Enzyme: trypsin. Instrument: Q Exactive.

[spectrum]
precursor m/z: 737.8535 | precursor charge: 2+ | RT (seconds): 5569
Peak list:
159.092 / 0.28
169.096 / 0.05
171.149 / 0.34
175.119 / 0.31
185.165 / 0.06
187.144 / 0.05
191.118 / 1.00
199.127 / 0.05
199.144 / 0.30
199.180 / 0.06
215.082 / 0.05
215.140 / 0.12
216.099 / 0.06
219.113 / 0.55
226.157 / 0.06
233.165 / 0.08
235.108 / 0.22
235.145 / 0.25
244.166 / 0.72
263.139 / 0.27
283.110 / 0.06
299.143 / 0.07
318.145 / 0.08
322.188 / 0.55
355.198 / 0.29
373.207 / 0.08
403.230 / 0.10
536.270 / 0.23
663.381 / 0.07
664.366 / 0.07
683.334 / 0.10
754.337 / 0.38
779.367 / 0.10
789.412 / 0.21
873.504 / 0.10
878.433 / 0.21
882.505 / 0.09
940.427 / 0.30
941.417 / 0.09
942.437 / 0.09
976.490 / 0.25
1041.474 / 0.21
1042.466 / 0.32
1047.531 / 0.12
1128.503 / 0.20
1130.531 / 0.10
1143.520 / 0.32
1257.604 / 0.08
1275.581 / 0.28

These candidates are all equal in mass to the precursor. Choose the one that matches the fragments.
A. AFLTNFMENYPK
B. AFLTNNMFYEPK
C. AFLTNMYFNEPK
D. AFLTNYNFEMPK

B, i.e. AFLTNNMFYEPK.

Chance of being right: 0.99
Assigned peaks:
244.166,y2
373.207,y3
536.270,y4
683.334,y5
1042.466,y8
1143.520,y9
219.113,b2
226.157,y2-H2O
355.198,y3-H2O
191.118,a2